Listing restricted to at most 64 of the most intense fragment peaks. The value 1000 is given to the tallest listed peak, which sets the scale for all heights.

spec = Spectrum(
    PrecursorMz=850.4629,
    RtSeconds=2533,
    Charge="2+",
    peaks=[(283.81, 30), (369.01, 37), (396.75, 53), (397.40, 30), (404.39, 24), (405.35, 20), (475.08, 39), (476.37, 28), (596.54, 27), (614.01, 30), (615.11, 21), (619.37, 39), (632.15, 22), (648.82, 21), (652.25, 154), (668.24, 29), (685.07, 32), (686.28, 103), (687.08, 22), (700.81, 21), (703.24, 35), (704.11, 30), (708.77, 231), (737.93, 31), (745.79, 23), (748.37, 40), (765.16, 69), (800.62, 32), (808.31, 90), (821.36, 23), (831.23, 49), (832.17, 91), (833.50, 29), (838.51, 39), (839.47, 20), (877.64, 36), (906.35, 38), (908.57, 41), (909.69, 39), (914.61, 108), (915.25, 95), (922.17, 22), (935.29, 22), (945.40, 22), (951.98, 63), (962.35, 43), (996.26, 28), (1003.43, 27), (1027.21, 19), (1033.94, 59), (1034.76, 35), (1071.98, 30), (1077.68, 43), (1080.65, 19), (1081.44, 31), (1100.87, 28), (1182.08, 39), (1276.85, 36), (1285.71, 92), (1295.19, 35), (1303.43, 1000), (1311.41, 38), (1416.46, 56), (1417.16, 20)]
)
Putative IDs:
#1 VAILPEDTLETLETR (very strong)
Elemental formula: C74H126N18O27
Theoretical neutral mass: 1698.9040 Da
Error: +4.3 ppm
Matched intensity: 46%
Protein: Phosphoribosylglycinamide formyltransferase (purN, A0A2T5IIH3)
Position in protein: 154-168
Order not fixed by the main ion series: V1-I3, P5-D7, T8-L9, T11-R15
What each peak is:
- 619.37: y5
- 748.37: y6
- 962.35: y8
- 1303.43: y11
- 652.25: y11 2+
- 708.77: y12 2+
- 397.40: b4
- 1081.44: b10
- 945.40: y8-NH3
- 1285.71: y11-H2O
- 476.37: b5-H2O
- 821.36: b8-H2O

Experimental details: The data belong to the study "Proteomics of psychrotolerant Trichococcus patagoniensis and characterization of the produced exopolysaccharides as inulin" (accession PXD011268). The specimen is from Trichococcus patagoniensis. The sample: strain: DSM 18806T; material: cells; treatment: growth at 30 °C; extract: French press lysate, in-gel tryptic digest; fraction: gel slice c. Digestion protease: trypsin. The instrument in this experiment was LTQ Orbitrap; ions were fragmented by CID. Fragment masses are of low resolution, good to about 0.5 m/z.